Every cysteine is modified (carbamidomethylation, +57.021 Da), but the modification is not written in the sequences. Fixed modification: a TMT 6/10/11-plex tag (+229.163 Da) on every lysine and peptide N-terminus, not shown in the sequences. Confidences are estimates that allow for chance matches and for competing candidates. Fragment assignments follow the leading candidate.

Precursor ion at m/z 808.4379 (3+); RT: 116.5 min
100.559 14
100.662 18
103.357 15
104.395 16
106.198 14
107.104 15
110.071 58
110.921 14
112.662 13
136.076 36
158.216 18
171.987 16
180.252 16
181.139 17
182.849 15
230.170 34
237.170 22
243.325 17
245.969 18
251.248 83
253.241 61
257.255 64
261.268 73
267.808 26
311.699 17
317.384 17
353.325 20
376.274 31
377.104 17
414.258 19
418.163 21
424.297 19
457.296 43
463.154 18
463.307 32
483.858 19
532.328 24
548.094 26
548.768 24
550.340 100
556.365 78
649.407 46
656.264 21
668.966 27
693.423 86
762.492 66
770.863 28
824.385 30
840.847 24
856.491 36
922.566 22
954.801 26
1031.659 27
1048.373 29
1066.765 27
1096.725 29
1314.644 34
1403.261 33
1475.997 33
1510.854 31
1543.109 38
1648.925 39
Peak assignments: y3 = 550.340, b4 = 693.423, b3 = 556.365, y5 = 762.492, imm H = 110.071, y4 = 649.407, b2 = 457.296, b5 = 856.491, imm Y = 136.076, tag ion = 230.170, y2 = 463.307, y1 = 376.274, y3-H2O = 532.328
Best match: VQVHYYEDGNVQLVSSK (confidence 99%)
Chemical formula: C103[13C]8H173N25[15N]2O33 | Theoretical neutral mass: 2422.2898 Da | Precursor mass error: +0.8 ppm | Backbone bonds with an ion: 9 of 16 | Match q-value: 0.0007 | Source protein: F-actin-capping protein subunit alpha (MGAL_10B035843, A0A8B6DYJ0) | Species: Mytilus galloprovincialis

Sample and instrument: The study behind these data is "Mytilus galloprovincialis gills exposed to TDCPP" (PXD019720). Sample organism: Mytilus galloprovincialis. Experimental condition: run type: fraction series; material: gills; mixed conditions: control, solvent control (acetone) and TDCPP 10 µg/L at 7 and 28 days; extract: high pH reversed-phase peptide fraction; fraction: fraction 7. Digestion of the proteins employed trypsin. Acquisition instrument: LTQ Orbitrap Elite.